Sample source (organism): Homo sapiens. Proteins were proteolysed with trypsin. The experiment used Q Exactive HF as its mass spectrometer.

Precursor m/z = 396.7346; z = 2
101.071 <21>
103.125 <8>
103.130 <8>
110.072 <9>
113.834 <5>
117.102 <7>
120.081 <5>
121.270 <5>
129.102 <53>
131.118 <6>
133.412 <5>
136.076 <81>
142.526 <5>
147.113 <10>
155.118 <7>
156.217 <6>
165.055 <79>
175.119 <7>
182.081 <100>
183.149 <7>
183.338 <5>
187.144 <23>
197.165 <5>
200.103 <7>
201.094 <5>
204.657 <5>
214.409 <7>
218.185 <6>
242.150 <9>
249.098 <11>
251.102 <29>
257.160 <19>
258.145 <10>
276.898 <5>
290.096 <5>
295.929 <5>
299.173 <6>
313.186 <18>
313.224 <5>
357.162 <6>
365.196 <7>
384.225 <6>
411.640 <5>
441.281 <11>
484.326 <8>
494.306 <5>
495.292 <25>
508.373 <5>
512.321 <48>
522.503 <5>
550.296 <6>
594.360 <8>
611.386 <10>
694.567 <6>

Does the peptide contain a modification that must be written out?
No modification to report.

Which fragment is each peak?
182.08 = y1, 313.22 = b3, 441.28 = b4, 512.32 = b5, 611.39 = b6, 494.31 = b5-H2O, 495.29 = b5-NH3, 594.36 = b6-NH3, 484.33 = a5, 299.17 = int(QAV), 313.19 = int(ALQ), 384.23 = int(ALQA), 101.07 = imm(Q), 136.08 = imm(Y)

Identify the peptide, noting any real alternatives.
* KALQAVY (0.90)

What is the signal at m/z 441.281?
The m/z 441.281 peak is b4, meaning the first 4 residues (KALQ), charge 1+.

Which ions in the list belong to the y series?
y1.

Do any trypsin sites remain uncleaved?
Yes, 1: after K1.

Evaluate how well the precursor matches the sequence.
Calculated m/z 396.7343 implies an error of +0.6 ppm.